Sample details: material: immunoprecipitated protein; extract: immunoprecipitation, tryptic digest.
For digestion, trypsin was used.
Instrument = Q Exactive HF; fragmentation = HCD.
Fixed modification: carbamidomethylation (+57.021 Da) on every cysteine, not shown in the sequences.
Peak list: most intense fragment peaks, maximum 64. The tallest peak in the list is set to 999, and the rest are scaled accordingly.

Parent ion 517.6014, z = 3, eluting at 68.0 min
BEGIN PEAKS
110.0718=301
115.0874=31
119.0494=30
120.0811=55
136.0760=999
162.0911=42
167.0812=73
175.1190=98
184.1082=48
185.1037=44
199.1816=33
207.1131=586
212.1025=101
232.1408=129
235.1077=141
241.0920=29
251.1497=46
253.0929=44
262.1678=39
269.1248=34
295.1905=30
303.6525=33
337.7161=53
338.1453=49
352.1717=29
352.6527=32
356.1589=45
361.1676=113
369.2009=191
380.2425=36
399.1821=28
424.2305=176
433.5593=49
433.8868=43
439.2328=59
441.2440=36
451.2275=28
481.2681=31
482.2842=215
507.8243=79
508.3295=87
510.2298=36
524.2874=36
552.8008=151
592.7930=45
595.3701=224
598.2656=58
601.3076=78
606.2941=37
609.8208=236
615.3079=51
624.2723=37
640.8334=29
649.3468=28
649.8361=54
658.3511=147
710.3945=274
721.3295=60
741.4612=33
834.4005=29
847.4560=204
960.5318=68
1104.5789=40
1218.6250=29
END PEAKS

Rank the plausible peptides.
FANNGSLHDILHGR (prob. 0.99)

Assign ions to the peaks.
110.0718: immonium H, 120.0811: immonium F, 175.1190: y1+, 185.1037: y3++, 232.1408: y2+, 251.1497: internal LH, 253.0929: internal HD, 352.1717: y3-NH3+, 369.2009: y3+, 424.2305: y7++, 482.2842: y4+, 524.2874: y9++, 552.8008: y10++, 595.3701: y5+, 601.3076: y11-NH3++, 609.8208: y11++, 710.3945: y6+, 847.4560: y7+, 960.5318: y8+, 1104.5789: y10+, 1218.6250: y11+

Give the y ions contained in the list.
y1, y2, y3, y4, y5, y6, y7, y8, y9, y10 and y11.

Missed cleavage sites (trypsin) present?
None present.